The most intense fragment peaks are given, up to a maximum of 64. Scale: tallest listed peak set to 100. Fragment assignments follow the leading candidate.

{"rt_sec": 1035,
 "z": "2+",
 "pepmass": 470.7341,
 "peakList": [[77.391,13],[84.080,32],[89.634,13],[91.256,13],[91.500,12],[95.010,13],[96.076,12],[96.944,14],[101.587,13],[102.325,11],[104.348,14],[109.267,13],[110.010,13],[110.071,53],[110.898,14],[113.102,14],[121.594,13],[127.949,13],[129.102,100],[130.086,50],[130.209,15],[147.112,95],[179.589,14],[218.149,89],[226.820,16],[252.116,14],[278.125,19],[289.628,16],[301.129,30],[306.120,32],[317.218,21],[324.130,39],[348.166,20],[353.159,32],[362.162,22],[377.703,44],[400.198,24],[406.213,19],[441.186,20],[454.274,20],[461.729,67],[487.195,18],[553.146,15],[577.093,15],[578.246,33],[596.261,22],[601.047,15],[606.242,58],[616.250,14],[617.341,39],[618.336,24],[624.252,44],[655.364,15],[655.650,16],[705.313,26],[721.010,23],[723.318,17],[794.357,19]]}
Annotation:
m/z 147.112: y1
m/z 218.149: y2
m/z 317.218: y3
m/z 454.274: y4
m/z 617.341: y5
m/z 377.703: y6^2
m/z 406.213: y7^2
m/z 324.130: b3
m/z 487.195: b4
m/z 624.252: b5
m/z 723.318: b6
m/z 362.162: b6^2
m/z 794.357: b7
m/z 129.102: y1-H2O
m/z 130.086: y1-NH3
m/z 306.120: b3-H2O
m/z 606.242: b5-H2O
m/z 705.313: b6-H2O
m/z 353.159: b6-H2O^2
m/z 461.729: precursor-H2O^2
m/z 301.129: internal-HY
m/z 400.198: internal-YHV
m/z 84.080: imm(K-NH3)
m/z 110.071: imm(H)
Sequence: EGHYHVAK [0.99]
Modifications: none; Theoretical neutral mass: 939.4563 Da; Precursor error: -2.8 ppm; Residues whose order the peaks leave open: none

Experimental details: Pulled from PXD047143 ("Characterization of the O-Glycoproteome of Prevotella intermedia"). Species sampled: Prevotella intermedia ATCC 25611 = DSM 20706. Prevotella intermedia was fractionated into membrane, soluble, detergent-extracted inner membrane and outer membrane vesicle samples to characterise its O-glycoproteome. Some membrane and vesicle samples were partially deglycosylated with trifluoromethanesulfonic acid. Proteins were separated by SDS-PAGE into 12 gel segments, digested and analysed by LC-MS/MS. Recorded for this sample: strain: ATCC 25611. The proteins were cleaved with trypsin. Acquisition instrument: Orbitrap Fusion Lumos.